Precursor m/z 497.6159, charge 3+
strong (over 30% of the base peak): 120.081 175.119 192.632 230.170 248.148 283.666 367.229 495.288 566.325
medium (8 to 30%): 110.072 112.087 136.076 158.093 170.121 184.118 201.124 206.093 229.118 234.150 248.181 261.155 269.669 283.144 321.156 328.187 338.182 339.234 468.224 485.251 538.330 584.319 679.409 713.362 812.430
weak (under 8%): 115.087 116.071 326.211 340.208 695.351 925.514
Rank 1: [TMT6plex]-HQAIVEVFYR
Posterior probability: 99%
PTMs: a TMT 6/10/11-plex tag on the N-terminus
Chemical formula: C67[13C]4H108N17[15N]O17
Cleavages seen: 9 of 9
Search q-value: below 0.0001
Protein's organism: Synechococcus elongatus
Order not shown by the fragments: none
Peak identities:
110.072 → Imm-H
112.087 → Imm-R-NH3
120.081 → Imm-F
136.076 → Imm-Y
158.093 → y1-NH3
175.119 → y1
184.118 → b1++
201.124 → VE-CO internal
229.118 → VE internal
230.170 → tag ion
248.148 → b2++
283.666 → b3++
321.156 → y2-NH3
328.187 → VEV internal
338.182 → y2
339.234 → a1
340.208 → b4++
367.229 → b1
468.224 → y3-NH3
485.251 → y3
495.288 → b2
538.330 → a3
566.325 → b3
584.319 → y4
679.409 → b4
695.351 → y5-H2O
713.362 → y5
812.430 → y6
925.514 → y7

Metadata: The sample material stems from Synechococcus elongatus PCC 7942 = FACHB-805. Recorded for this sample: strain: PCC 7942. Proteins were subjected to digestion with trypsin. The spectra were recorded on Q Exactive HF.